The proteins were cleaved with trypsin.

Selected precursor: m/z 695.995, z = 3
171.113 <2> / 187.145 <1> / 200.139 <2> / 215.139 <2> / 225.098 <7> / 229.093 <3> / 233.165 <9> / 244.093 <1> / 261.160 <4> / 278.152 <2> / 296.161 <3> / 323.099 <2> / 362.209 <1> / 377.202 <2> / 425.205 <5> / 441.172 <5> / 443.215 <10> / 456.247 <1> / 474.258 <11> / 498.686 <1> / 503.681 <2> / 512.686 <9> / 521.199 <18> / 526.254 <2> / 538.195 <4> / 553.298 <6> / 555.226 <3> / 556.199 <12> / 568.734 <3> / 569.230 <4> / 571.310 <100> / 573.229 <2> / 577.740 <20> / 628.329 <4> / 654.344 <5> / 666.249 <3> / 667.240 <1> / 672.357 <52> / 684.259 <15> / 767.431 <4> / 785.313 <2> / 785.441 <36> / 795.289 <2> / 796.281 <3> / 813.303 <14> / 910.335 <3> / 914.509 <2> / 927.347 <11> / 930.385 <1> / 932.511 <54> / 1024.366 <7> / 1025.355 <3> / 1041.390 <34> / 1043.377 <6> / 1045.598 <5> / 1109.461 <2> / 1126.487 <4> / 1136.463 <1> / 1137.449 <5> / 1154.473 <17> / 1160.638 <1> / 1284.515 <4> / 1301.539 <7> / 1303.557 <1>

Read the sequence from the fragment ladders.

With a charge of 3+, the precursor at m/z 695.995 amounts to 2084.963 Da as a neutral molecule.

y-ion series, C-terminus onward, starting at 19.018 (water plus a proton):
y? 377.202: +358.184 = a gap, left open
y? 474.258: +97.056 = P
y? 571.310: +97.052 = P
y? 672.357: +101.047 = T
y? 785.441: +113.084 = L/I
y? 932.511: +147.070 = F
y? 1045.598: +113.087 = L/I
Mass difference, last y ion to MH+: 1040.37 = a gap, left open

b series | from N-terminus | start H+ (1.007):
b2 225.098: +224.091 = a gap that may be H + S (this step gives no order)
b4 441.172: +216.074 = a gap that may be D + T, or E + S (this step gives no order)
b5 556.199: +115.027 = D
b6 684.259: +128.060 = Q
b7 813.303: +129.044 = E
b8 927.347: +114.044 = N
b9 1041.390: +114.043 = N
b10 1154.473: +113.083 = L/I
b11 1301.539: +147.066 = F

From these steps alone: <224.091><216.074>DQENNLFLTPP<358.184>. L = Leu or Ile.

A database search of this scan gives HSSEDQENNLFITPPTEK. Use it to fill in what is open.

- HS: calculated 224.091, observed 224.091
- SE: calculated 216.075, observed 216.074
- TEK: calculated 358.185, observed 358.184
The whole peptide comes to 2084.965 Da, against 2084.963 measured.

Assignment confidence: 0.99
Fragment matches:
mz,ion
187.145,int IT-CO
215.139,int IT
225.098,b2
229.093,int NN
233.165,int LF-CO
244.093,int DQ
261.160,int LF
278.152,int TPP-H2O
296.161,int TPP
362.209,int FIT
377.202,y3
425.205,int PPTE
441.172,b4
456.247,y4-H2O
474.258,y4
512.686,b9-NH3++
521.199,b9++
538.195,b5-H2O
553.298,y5-H2O
556.199,b5
568.734,b10-H2O++
569.230,b10-NH3++
571.310,y5
577.740,b10++
654.344,y6-H2O
666.249,b6-H2O
667.240,b6-NH3
672.357,y6
684.259,b6
767.431,y7-H2O
785.313,a7
785.441,y7
795.289,b7-H2O
796.281,b7-NH3
813.303,b7
927.347,b8
932.511,y8
1024.366,b9-NH3
1041.390,b9
1045.598,y9
1136.463,b10-H2O
1137.449,b10-NH3
1154.473,b10
1284.515,b11-NH3
1301.539,b11